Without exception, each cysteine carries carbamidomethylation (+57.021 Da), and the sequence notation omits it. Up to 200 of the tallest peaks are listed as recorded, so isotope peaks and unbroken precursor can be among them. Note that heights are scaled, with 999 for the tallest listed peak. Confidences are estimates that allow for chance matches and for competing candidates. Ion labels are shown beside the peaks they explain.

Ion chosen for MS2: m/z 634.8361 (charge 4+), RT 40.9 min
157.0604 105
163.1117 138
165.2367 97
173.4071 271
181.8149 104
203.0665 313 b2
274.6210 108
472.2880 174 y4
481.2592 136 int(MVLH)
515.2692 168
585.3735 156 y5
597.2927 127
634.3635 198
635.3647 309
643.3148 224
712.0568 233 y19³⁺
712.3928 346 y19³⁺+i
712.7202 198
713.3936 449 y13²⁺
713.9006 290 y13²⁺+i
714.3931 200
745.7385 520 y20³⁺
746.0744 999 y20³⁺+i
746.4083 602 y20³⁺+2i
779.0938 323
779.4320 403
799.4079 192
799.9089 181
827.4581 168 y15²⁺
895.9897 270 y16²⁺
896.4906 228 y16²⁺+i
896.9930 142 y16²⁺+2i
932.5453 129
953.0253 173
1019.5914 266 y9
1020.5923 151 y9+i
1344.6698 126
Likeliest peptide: SDVTMVLHLDPATHSAYLLSLPR (very likely)
Mods: none | Molecular formula: C113H182N30O34S | Protein match: Putative transcriptional regulator YvhJ (yvhJ, A0A0D8FXJ1) | Residues: 106-128 | Organism: Ferrimicrobium acidiphilum | Measured neutral mass: 2535.315 Da

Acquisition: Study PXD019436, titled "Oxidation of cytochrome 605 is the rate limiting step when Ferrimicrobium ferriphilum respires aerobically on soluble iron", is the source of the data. organism=Ferrimicrobium acidiphilum DSM 19497. Conditions of this sample: strain: DSM 19497; material: cells. Cleaved with trypsin. Instrument used: Orbitrap Fusion. Fragmentation used: HCD.